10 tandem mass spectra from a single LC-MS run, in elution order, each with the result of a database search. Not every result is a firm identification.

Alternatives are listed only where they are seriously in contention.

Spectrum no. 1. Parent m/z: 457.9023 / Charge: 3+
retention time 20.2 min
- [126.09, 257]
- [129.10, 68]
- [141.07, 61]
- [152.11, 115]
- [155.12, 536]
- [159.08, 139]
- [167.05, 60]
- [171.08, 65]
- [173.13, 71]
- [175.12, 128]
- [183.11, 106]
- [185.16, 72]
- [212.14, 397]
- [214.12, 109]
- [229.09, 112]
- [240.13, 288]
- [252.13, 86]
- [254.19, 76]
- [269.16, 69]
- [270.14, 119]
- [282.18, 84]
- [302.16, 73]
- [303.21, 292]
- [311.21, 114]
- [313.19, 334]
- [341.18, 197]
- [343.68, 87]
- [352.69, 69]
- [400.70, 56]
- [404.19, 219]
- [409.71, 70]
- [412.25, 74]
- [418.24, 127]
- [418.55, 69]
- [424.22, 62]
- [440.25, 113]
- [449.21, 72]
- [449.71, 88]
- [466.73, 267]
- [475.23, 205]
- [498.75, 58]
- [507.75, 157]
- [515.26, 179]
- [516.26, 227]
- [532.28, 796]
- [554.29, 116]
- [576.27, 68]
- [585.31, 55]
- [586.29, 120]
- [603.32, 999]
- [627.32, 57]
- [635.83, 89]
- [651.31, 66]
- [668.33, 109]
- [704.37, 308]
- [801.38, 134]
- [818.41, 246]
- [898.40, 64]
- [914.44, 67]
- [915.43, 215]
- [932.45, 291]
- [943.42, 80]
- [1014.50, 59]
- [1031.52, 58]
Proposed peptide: not identified

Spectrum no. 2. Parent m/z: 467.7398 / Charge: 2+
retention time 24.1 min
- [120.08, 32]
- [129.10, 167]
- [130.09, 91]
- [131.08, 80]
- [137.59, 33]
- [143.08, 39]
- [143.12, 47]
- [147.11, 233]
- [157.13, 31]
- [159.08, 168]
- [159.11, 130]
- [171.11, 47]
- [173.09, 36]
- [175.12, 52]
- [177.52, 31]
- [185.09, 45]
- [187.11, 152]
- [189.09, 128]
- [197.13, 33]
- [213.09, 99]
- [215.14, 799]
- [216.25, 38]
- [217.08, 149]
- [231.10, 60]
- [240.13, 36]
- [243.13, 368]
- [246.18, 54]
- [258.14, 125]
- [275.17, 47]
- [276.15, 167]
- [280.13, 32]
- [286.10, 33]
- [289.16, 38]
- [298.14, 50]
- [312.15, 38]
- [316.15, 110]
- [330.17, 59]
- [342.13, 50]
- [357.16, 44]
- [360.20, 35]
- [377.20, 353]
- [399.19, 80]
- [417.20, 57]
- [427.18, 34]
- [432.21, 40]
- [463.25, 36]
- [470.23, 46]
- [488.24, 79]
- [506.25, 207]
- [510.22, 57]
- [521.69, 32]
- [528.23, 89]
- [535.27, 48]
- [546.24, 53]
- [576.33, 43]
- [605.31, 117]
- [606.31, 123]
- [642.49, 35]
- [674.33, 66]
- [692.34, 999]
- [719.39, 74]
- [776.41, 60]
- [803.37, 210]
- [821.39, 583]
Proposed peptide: IESVETEK
Confidence: 0.99
Peaks accounted for:
- [120.08, 32] [?]
- [129.10, 167] [y1-18]
- [130.09, 91] [y1-17]
- [131.08, 80] [?]
- [137.59, 33] [?]
- [143.08, 39] [?]
- [143.12, 47] [?]
- [147.11, 233] [y1]
- [157.13, 31] [?]
- [159.08, 168] [?]
- [159.11, 130] [int. SV-28]
- [171.11, 47] [?]
- [173.09, 36] [?]
- [175.12, 52] [?]
- [177.52, 31] [?]
- [185.09, 45] [?]
- [187.11, 152] [int. SV]
- [189.09, 128] [int. ES-28]
- [197.13, 33] [?]
- [213.09, 99] [int. ET-18]
- [215.14, 799] [a2]
- [216.25, 38] [?]
- [217.08, 149] [int. ES]
- [231.10, 60] [int. ET]
- [240.13, 36] [?]
- [243.13, 368] [b2]
- [246.18, 54] [?]
- [258.14, 125] [y2-18]
- [275.17, 47] [?]
- [276.15, 167] [y2]
- [280.13, 32] [?]
- [286.10, 33] [?]
- [289.16, 38] [?]
- [298.14, 50] [int. ESV-18]
- [312.15, 38] [b3-18]
- [316.15, 110] [int. ESV]
- [330.17, 59] [b3]
- [342.13, 50] [?]
- [357.16, 44] [?]
- [360.20, 35] [?]
- [377.20, 353] [y3]
- [399.19, 80] [?]
- [417.20, 57] [int. SVET]
- [427.18, 34] [?]
- [432.21, 40] [?]
- [463.25, 36] [?]
- [470.23, 46] [?]
- [488.24, 79] [y4-18]
- [506.25, 207] [y4]
- [510.22, 57] [?]
- [521.69, 32] [?]
- [528.23, 89] [?]
- [535.27, 48] [?]
- [546.24, 53] [?]
- [576.33, 43] [?]
- [605.31, 117] [y5]
- [606.31, 123] [?]
- [642.49, 35] [?]
- [674.33, 66] [y6-18]
- [692.34, 999] [y6]
- [719.39, 74] [?]
- [776.41, 60] [?]
- [803.37, 210] [y7-18]
- [821.39, 583] [y7]

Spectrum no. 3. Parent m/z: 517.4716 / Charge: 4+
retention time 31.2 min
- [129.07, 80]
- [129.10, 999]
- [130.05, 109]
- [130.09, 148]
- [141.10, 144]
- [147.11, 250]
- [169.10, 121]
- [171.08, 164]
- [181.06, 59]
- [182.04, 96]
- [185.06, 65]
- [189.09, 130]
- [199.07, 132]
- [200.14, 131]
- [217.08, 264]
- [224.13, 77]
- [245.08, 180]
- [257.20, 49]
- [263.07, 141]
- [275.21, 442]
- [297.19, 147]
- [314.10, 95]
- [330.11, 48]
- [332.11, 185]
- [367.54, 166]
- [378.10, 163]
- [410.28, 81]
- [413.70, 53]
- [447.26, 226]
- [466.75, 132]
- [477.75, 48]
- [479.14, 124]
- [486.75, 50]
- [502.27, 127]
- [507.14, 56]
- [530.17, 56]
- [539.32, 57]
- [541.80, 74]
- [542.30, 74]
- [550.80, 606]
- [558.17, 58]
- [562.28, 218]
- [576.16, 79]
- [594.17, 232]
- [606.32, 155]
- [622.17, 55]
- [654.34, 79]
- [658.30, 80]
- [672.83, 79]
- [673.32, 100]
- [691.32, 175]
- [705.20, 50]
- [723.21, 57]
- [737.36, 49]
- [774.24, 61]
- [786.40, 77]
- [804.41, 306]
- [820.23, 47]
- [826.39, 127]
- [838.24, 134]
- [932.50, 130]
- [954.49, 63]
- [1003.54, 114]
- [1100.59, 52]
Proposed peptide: no reliable match

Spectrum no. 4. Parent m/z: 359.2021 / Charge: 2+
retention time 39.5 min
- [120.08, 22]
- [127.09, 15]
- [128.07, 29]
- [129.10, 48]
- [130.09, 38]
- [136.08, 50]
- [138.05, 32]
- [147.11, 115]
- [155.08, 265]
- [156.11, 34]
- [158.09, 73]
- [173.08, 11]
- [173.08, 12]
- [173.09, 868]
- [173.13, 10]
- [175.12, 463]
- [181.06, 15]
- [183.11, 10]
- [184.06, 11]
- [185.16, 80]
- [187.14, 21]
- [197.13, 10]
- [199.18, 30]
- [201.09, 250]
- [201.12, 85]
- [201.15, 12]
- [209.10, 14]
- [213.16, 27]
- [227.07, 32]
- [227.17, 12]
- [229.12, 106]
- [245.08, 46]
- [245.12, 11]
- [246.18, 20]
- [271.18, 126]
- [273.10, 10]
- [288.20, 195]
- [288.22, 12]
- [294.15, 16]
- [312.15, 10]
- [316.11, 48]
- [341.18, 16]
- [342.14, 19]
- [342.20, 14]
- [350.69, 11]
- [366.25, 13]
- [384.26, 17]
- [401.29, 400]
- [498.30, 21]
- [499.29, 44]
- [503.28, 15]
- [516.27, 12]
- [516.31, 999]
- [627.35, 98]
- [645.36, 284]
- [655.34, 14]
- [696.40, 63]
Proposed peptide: unknown

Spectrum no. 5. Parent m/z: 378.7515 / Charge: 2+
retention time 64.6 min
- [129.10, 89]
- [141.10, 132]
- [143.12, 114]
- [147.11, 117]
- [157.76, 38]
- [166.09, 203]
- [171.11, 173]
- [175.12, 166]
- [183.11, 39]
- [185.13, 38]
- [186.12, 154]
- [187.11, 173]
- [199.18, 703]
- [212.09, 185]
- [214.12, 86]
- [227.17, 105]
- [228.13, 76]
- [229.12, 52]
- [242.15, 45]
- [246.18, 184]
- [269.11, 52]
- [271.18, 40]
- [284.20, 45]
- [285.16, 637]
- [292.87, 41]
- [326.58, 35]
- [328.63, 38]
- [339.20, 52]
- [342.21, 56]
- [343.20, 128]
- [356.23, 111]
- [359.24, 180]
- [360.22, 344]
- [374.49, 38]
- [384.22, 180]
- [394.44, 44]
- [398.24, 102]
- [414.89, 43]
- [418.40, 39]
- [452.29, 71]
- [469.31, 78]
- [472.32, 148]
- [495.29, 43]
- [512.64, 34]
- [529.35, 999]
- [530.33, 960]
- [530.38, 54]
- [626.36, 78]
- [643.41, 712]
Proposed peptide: ILGINVK
Confidence: 0.90
Peaks accounted for:
- [129.10, 89] [y1-18]
- [141.10, 132] [?]
- [143.12, 114] [?]
- [147.11, 117] [y1]
- [157.76, 38] [?]
- [166.09, 203] [?]
- [171.11, 173] [?]
- [175.12, 166] [?]
- [183.11, 39] [?]
- [185.13, 38] [?]
- [186.12, 154] [?]
- [187.11, 173] [?]
- [199.18, 703] [a2]
- [212.09, 185] [?]
- [214.12, 86] [?]
- [227.17, 105] [b2]
- [228.13, 76] [?]
- [229.12, 52] [?]
- [242.15, 45] [?]
- [246.18, 184] [y2]
- [269.11, 52] [?]
- [271.18, 40] [?]
- [284.20, 45] [b3]
- [285.16, 637] [int. GIN]
- [292.87, 41] [?]
- [326.58, 35] [?]
- [328.63, 38] [?]
- [339.20, 52] [?]
- [342.21, 56] [y3-18]
- [343.20, 128] [y3-17]
- [356.23, 111] [?]
- [359.24, 180] [?]
- [360.22, 344] [y3]
- [374.49, 38] [?]
- [384.22, 180] [int. GINV]
- [394.44, 44] [?]
- [398.24, 102] [int. LGIN]
- [414.89, 43] [?]
- [418.40, 39] [?]
- [452.29, 71] [?]
- [469.31, 78] [?]
- [472.32, 148] [?]
- [495.29, 43] [?]
- [512.64, 34] [?]
- [529.35, 999] [?]
- [530.33, 960] [y5]
- [530.38, 54] [?]
- [626.36, 78] [?]
- [643.41, 712] [y6]

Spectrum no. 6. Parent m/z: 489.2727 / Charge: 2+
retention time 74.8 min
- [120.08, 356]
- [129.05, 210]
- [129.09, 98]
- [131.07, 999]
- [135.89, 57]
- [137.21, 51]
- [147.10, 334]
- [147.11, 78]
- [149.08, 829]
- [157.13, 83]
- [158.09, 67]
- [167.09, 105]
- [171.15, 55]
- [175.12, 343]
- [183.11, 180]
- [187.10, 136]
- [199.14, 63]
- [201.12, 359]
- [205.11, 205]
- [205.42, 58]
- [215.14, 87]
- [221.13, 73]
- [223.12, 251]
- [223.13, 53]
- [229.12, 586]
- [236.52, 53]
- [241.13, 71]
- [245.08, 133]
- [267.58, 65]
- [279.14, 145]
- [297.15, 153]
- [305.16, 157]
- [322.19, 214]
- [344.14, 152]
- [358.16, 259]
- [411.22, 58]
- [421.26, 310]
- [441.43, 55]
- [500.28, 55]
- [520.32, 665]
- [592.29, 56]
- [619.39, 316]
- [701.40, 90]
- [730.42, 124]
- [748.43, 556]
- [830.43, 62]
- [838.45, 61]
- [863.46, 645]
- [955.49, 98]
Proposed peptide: no reliable match

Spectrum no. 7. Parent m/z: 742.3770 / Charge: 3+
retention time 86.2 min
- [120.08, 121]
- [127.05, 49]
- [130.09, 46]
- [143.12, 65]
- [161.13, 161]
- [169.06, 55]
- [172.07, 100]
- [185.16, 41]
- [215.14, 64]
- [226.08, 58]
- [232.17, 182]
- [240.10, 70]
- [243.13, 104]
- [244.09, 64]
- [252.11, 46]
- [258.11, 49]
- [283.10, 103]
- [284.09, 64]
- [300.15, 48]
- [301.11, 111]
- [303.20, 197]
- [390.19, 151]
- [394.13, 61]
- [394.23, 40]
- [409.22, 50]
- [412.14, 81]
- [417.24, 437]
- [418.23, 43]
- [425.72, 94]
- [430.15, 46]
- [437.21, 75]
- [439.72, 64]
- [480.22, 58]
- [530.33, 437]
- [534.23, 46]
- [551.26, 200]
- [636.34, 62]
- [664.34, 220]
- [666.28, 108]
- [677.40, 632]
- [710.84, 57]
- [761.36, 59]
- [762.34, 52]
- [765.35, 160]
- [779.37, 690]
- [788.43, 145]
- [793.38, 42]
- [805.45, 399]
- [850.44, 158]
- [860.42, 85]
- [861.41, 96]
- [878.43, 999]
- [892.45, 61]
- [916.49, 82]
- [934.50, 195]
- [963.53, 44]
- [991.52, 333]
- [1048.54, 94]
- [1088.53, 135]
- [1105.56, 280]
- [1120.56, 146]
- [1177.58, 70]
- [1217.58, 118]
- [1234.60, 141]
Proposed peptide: QDHVDAVLGLM[Oxidation]DRLGHPAHK
Confidence: 0.65
Other candidates: something else (prob. 0.35)
Peaks accounted for:
- [120.08, 121] [?]
- [127.05, 49] [?]
- [130.09, 46] [y1-17]
- [143.12, 65] [?]
- [161.13, 161] [?]
- [169.06, 55] [?]
- [172.07, 100] [?]
- [185.16, 41] [?]
- [215.14, 64] [?]
- [226.08, 58] [b2-18]
- [232.17, 182] [?]
- [240.10, 70] [?]
- [243.13, 104] [?]
- [244.09, 64] [b2]
- [252.11, 46] [?]
- [258.11, 49] [?]
- [283.10, 103] [?]
- [284.09, 64] [?]
- [300.15, 48] [?]
- [301.11, 111] [?]
- [303.20, 197] [?]
- [390.19, 151] [?]
- [394.13, 61] [?]
- [394.23, 40] [?]
- [409.22, 50] [?]
- [412.14, 81] [?]
- [417.24, 437] [?]
- [418.23, 43] [?]
- [425.72, 94] [?]
- [430.15, 46] [?]
- [437.21, 75] [?]
- [439.72, 64] [b8(2+)]
- [480.22, 58] [b4]
- [530.33, 437] [?]
- [534.23, 46] [?]
- [551.26, 200] [?]
- [636.34, 62] [?]
- [664.34, 220] [?]
- [666.28, 108] [b6]
- [677.40, 632] [?]
- [710.84, 57] [?]
- [761.36, 59] [?]
- [762.34, 52] [?]
- [765.35, 160] [b7]
- [779.37, 690] [?]
- [788.43, 145] [?]
- [793.38, 42] [?]
- [805.45, 399] [?]
- [850.44, 158] [a8]
- [860.42, 85] [b8-18]
- [861.41, 96] [b8-17]
- [878.43, 999] [b8]
- [892.45, 61] [?]
- [916.49, 82] [?]
- [934.50, 195] [?]
- [963.53, 44] [?]
- [991.52, 333] [y18(2+)]
- [1048.54, 94] [b10]
- [1088.53, 135] [?]
- [1105.56, 280] [?]
- [1120.56, 146] [?]
- [1177.58, 70] [y10]
- [1217.58, 118] [?]
- [1234.60, 141] [?]

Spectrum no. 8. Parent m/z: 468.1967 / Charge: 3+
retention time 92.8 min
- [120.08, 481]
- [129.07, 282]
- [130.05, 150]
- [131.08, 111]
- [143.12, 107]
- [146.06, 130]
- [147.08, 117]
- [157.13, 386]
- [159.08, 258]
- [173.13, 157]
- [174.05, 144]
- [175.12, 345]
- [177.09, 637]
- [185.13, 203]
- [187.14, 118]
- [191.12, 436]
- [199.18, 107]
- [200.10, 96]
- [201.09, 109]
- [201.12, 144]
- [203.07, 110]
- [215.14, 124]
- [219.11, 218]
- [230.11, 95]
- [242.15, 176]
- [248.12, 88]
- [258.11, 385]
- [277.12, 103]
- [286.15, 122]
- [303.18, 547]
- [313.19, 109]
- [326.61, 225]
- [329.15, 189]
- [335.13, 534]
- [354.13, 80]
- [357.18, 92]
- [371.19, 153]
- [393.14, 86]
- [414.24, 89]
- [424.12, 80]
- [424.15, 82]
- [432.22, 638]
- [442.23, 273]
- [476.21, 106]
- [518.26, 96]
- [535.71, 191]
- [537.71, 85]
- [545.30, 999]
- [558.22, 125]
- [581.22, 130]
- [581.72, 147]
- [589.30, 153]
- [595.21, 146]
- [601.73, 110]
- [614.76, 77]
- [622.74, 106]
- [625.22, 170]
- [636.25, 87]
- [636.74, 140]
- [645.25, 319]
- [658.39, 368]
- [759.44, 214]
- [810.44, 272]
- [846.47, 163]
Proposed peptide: unassigned
Some peaks fit a peptide that may have been co-isolated: LAGAELSTLLEQR (3+, m/z 467.59): 175.12 (y1), 185.13 (b2), 242.15 (b3), 303.18 (y2), 313.19 (b4), 432.22 (y3), 442.23 (b5), 545.30 (y4), 658.39 (y5), 759.44 (y6), 846.47 (y7)

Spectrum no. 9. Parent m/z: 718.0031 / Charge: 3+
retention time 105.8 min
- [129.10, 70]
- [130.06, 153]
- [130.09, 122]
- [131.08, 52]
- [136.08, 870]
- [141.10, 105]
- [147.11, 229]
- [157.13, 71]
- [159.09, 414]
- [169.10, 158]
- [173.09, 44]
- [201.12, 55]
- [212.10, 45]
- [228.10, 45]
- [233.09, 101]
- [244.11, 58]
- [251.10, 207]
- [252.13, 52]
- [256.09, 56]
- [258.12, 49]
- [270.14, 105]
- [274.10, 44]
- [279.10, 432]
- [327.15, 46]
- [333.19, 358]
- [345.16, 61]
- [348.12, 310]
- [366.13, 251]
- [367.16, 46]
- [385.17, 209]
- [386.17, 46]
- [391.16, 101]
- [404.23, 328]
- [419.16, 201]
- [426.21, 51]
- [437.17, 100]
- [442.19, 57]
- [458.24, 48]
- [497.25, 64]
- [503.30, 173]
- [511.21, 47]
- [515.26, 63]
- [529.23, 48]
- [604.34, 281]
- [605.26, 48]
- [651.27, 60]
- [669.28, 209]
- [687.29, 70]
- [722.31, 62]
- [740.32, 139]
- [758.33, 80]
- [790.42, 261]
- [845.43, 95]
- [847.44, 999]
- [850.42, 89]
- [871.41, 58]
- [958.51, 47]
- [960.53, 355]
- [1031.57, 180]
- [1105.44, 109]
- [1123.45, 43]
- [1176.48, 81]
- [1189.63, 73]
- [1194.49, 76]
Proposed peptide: no confident match
Some peaks fit a peptide that may have been co-isolated: YDSAPATDGSGTALGWTVAWK (3+, m/z 718.67): 147.11 (y1), 279.10 (b2), 333.19 (y2), 366.13 (b3), 404.23 (y3), 437.17 (b4), 503.30 (y4), 604.34 (y5), 605.26 (b6), 790.42 (y6), 847.44 (y7), 960.53 (y8), 1031.57 (y9), 1123.45 (b12), 1189.63 (y11), 1194.49 (b13)

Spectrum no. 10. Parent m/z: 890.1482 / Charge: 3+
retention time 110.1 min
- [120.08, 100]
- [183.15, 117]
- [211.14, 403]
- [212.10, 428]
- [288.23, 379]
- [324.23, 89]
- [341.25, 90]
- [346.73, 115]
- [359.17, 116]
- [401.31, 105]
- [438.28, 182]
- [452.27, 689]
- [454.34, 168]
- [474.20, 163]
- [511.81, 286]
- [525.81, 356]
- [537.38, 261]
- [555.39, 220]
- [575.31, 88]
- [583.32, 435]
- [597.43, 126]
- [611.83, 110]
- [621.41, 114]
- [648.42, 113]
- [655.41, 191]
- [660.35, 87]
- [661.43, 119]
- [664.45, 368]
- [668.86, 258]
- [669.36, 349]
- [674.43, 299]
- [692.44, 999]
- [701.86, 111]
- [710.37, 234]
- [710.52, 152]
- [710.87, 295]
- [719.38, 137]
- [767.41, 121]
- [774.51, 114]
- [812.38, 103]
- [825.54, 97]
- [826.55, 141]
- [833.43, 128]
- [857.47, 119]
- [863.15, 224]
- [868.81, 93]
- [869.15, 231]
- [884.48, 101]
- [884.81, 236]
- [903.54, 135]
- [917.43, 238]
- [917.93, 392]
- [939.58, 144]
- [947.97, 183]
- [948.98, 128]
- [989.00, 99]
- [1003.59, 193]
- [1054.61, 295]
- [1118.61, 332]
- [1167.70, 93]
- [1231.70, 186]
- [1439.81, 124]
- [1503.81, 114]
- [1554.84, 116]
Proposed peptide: not identified

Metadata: The analysed material came from Marchantia polymorpha. The sample was digested using trypsin. Fragmentation by HCD; spectra measured on Orbitrap Exploris 480.